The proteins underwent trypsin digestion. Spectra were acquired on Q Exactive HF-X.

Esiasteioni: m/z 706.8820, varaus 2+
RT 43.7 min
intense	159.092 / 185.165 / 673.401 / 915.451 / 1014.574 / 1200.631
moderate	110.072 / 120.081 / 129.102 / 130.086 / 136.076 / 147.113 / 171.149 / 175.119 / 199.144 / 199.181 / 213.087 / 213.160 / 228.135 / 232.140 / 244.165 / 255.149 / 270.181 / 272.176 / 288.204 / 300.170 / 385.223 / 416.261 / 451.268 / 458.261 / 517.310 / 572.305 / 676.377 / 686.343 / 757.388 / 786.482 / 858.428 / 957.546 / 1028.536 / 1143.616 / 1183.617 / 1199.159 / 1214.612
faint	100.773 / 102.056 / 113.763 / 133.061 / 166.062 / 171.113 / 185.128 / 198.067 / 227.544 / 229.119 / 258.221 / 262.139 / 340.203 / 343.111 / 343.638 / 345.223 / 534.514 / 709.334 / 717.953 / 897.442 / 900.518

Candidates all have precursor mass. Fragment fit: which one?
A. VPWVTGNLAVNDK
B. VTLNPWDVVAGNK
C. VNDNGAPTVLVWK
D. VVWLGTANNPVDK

D.

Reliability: secure
Identified fragments: 129.102 y1-H2O | 130.086 y1-NH3 | 147.113 y1 | 159.092 immonium W | 171.149 a2 | 199.144 b2 | 262.139 y2 | 385.223 b3 | 458.261 y4 | 572.305 y5 | 686.343 y6 | 757.388 y7 | 858.428 y8 | 897.442 y9-H2O | 915.451 y9 | 1028.536 y10 | 1214.612 y11